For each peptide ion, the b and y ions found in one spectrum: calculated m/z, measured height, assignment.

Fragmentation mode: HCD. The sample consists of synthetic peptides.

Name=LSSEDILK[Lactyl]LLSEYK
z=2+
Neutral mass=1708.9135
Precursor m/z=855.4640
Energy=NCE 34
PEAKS
147.11|40 [y1] 201.12|49 [b2] 288.16|13 [b3]
310.18|78 [y2] 417.20|20 [b4] 439.22|16 [y3]
526.25|100 [y4] 532.22|45 [b5] 639.33|55 [y5]
645.31|28 [b6] 647.37|27 [y10++] 752.42|72 [y6]
758.39|15 [b7] 952.53|97 [y7] 958.51|15 [b8]
1065.62|99 [y8] 1178.70|26 [y9] 1293.73|56 [y10]
1422.77|12 [y11] 1509.80|29 [y12] 1596.84|16 [y13]
$$$$

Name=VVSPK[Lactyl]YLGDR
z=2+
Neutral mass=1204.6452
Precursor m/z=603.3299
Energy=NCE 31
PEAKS
175.12|48 [y1] 199.14|62 [b2] 286.18|15 [b3]
290.15|6 [y2] 292.18|1 [b5++] 312.16|7 [y5++]
347.17|17 [y3] 383.23|1 [b4] 412.22|15 [y6++]
460.25|19 [y4] 460.75|100 [y7++] 504.26|48 [y8++]
553.80|1 [y9++] 623.31|30 [y5] 823.43|20 [y6]
859.49|1 [b7] 920.48|61 [y7] 1007.52|69 [y8]
1106.58|6 [y9]
$$$$

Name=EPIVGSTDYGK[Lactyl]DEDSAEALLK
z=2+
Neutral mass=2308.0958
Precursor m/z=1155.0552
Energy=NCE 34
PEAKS
147.11|55 [y1] 227.10|34 [b2] 260.20|64 [y2]
340.19|45 [b3] 373.28|50 [y3] 444.32|72 [y4]
573.36|29 [y5] 644.40|28 [y6] 731.43|47 [y7]
846.46|23 [y8] 975.50|45 [y9] 1090.53|81 [y10]
1090.53|81 [y20++] 1290.64|33 [y11] 1347.66|100 [y12]
1510.73|53 [y13] 1625.75|33 [y14] 1726.80|23 [y15]
1813.83|25 [y16] 1870.86|54 [y17]
$$$$

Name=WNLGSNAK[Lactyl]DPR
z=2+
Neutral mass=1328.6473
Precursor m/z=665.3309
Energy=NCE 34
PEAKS
175.12|7 [y1] 272.17|100 [y2] 301.13|19 [b2]
387.20|1 [y3] 414.21|2 [b3] 471.24|1 [b4]
515.27|1 [y9++] 572.29|1 [y10++] 587.31|4 [y4]
658.35|4 [y5] 743.35|1 [b7] 772.39|6 [y6]
859.43|7 [y7] 916.45|29 [y8] 1029.53|19 [y9]
1058.49|1 [b9] 1143.58|7 [y10] 1155.54|2 [b10]
$$$$

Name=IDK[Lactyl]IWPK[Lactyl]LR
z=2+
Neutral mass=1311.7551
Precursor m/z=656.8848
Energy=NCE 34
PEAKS
175.12|25 [y1] 229.12|8 [b2] 288.20|8 [y2]
386.23|2 [y5++] 429.23|64 [b3] 488.32|3 [y3]
542.32|3 [b4] 585.37|84 [y4] 728.40|3 [b5]
771.45|100 [y5] 884.54|43 [y6] 1084.65|10 [y7]
1199.68|7 [y8]
$$$$

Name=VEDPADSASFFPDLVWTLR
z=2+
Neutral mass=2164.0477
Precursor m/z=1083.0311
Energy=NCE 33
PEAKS
175.12|17 [y1] 229.12|10 [b2] 288.20|6 [y2]
344.15|13 [b3] 389.25|9 [y3] 441.20|3 [b4]
512.24|2 [b5] 573.82|1 [y9++] 575.33|24 [y4]
627.26|4 [b6] 674.40|9 [y5] 714.29|5 [b7]
785.33|6 [b8] 787.48|43 [y6] 872.36|3 [b9]
902.51|5 [y7] 911.46|1 [y16++] 999.56|100 [y8]
1019.43|2 [b10] 1146.63|61 [y9] 1166.50|2 [b11]
1293.70|33 [y10] 1380.73|60 [y11] 1451.77|25 [y12]
1538.80|26 [y13] 1653.83|13 [y14] 1724.86|4 [y15]
1821.92|4 [y16]
$$$$